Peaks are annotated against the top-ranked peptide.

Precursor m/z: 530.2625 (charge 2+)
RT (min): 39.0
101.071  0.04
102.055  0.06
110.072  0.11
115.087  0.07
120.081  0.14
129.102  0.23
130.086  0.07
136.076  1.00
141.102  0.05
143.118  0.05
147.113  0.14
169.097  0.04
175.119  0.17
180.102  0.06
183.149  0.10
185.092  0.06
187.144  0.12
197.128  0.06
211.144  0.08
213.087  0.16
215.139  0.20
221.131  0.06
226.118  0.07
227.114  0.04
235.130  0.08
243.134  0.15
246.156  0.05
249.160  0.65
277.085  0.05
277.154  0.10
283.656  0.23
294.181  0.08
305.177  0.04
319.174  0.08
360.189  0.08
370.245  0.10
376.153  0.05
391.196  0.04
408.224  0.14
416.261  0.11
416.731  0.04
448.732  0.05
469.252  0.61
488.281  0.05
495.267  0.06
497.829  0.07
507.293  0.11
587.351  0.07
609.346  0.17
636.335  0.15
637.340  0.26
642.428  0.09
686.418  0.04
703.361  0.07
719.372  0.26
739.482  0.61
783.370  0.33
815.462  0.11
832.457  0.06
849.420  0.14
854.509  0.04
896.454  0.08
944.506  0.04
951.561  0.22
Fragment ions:
  147.11 y(1) +K
  294.18 y(2) +F
  408.22 y(3) +N
  507.29 y(4) +V
  636.34 y(5) +E
  783.37 y(6) +M[+15.9949]
  896.45 y(7) +L
  448.73 y(7)(2+)
  277.15 b(2) +YL
  129.10 y(1)-H2O
  130.09 y(1)-NH3
  391.20 y(3)-NH3
  719.37 y(6)-CH4SO
  832.46 y(7)-CH4SO
  416.73 y(7)-CH4SO(2+)
  360.19 b(3)-CH4SO
  249.16 a(2)
  376.15 int. M[+15.9949]EV
  102.06 imm(E)
  120.08 imm(F)
  136.08 imm(Y)
First choice: YLM[+15.9949]EVNFK - 99%
Formula: C49H74N10O14S
Calculated monoisotopic mass: 1058.5107 Da
Precursor mass error: -0.2 ppm
Source protein: Interferon-induced very large GTPase 1 (Gvin1, Q80SU7)
Residues: 652-659
Protein's organism: Mus musculus
Measured neutral mass: 1058.510 Da
Order not fixed by the main ion series: none

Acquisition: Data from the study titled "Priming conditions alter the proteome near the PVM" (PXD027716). Material from Mus musculus was analysed. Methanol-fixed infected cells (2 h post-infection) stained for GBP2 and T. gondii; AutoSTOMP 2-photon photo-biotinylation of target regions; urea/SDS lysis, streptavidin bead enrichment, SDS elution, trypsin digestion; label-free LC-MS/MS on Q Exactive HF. Digestion enzyme: trypsin. Instrument = Q Exactive HF; fragmentation = HCD.